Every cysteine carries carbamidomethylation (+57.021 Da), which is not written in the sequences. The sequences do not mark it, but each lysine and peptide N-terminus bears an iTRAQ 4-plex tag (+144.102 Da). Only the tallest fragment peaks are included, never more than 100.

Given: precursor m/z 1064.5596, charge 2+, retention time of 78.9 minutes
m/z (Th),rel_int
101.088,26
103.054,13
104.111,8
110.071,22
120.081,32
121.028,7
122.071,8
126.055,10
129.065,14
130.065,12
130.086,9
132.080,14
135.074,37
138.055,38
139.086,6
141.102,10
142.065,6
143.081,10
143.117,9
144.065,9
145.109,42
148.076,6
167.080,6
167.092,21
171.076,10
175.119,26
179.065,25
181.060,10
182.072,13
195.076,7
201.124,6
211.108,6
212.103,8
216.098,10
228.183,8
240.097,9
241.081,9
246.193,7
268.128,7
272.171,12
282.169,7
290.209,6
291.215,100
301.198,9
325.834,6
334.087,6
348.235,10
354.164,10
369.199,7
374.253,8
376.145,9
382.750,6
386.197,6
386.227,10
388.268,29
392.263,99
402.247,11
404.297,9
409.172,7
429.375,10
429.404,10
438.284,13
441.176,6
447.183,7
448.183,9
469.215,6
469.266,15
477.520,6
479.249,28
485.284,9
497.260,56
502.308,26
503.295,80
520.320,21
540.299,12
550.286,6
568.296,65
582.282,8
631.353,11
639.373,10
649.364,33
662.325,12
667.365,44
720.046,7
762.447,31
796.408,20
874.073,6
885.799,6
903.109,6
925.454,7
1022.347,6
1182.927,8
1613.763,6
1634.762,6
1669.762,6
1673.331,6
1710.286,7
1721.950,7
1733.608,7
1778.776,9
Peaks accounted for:
y1 +K 291.215
y2 +T 392.263
y3 +Q 520.320
y4 +E 649.364
y5 +L 762.447
b1 +H 282.169
b2 +S 369.199
b3 +Q 497.260
b4 +A 568.296
b5 +V 667.365
b6 +E 796.408
b7 +E 925.454
y2-H2O 374.253
y3-H2O 502.308
y3-NH3 503.295
y4-H2O 631.353
b3-H2O 479.249
b4-H2O 550.286
a3 469.266
a4 540.299
a5 639.373
int. SQ 216.098
imm(H) 110.071
cleaved tag 145.109
Call: HSQAVEELAEQLEQTK
Probability: 99%
Modifications: only the fixed ones | Chemical formula: C85[13C]6H150N24[15N]2O32 | Theoretical neutral mass: 2127.1051 Da | Error: -0.2 ppm | Bonds covered: 12 of 15 | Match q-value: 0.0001 | Protein match: Myosin-9 (MYH9, P35579) | Position in protein: 1194-1209 | Species: Homo sapiens | Measured neutral mass: 2127.105 Da

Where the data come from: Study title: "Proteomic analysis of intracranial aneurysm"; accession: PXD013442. Sample species: Homo sapiens. Proteolysis was carried out with trypsin. Instrument: LTQ Orbitrap (fragmentation by HCD).